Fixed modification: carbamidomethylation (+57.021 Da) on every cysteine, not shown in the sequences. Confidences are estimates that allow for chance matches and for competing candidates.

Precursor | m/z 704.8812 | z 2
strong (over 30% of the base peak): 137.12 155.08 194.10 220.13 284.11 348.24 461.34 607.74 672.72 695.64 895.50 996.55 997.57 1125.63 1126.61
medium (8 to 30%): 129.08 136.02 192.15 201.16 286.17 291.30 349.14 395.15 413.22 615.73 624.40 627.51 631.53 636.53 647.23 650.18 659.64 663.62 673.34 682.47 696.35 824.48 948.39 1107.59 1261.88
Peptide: M(ox)K(+8)ETAEAYLGK(+8)K(+8) (0.99)
Mods: oxidation on M1, a heavy SILAC label on K2, a heavy SILAC label on K11 and a heavy SILAC label on K12 | Formula: C42[13C]18H101N9[15N]6O20S | Mass error: -1.1 ppm | Cleavages seen: 10 of 11 | From protein: Endoplasmic reticulum chaperone BiP (HSPA5, P11021) | Location: 153-164 | Species: Homo sapiens | Order not shown by the fragments: E6-A7
Peaks accounted for: immonium Y = 136.02, y(1)-H2O = 137.12, y(1) = 155.08, b(2) = 284.11, y(2) = 291.30, y(3) = 348.24, b(3)-H2O = 395.15, b(3) = 413.22, y(4) = 461.34, y(5) = 624.40, y(11)^2 = 631.53, parent-H2O^2 = 695.64, y(7) = 824.48, y(8) = 895.50, b(8) = 948.39, y(9) = 996.55, y(9) isotope = 997.57, y(10)-H2O = 1107.59, y(10) = 1125.63, y(10) isotope = 1126.61, y(11) = 1261.88

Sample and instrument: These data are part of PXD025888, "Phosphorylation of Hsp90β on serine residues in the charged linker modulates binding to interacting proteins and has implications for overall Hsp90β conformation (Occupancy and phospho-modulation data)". The sample comes from Homo sapiens. Acquisition instrument: Orbitrap Fusion. Fragments were measured at unit resolution, so match them within 0.5 m/z.